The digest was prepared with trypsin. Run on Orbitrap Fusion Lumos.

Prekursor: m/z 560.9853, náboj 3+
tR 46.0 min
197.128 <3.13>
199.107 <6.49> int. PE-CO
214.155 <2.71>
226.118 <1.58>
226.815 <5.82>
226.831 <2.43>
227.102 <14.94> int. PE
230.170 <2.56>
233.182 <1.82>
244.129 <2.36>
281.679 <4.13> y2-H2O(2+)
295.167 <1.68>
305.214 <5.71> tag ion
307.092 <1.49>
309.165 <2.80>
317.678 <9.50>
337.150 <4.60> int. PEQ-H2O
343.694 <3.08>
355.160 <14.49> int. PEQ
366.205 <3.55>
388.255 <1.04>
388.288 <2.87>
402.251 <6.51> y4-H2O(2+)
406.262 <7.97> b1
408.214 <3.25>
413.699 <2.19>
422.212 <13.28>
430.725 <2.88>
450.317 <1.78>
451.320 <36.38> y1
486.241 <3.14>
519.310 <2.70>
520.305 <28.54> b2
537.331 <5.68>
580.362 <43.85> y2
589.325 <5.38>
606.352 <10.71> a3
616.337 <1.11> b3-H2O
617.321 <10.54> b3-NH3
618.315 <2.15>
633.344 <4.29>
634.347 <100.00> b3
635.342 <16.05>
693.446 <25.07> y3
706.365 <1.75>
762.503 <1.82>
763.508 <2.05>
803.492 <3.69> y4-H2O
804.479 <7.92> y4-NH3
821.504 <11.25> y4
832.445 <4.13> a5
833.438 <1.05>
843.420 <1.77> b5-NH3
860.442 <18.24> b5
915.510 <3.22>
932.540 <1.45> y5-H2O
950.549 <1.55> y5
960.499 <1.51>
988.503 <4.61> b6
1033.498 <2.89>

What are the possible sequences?
- [TMTpro]-TNNPEQLEK[TMTpro] (very strong)

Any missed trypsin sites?
Count: 0.

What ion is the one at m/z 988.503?
The annotation at m/z 988.503 is b6, which stands for the first 6 residues (TNNPEQ), charge 1+.

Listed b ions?
b1, b2, b3, b5 and b6.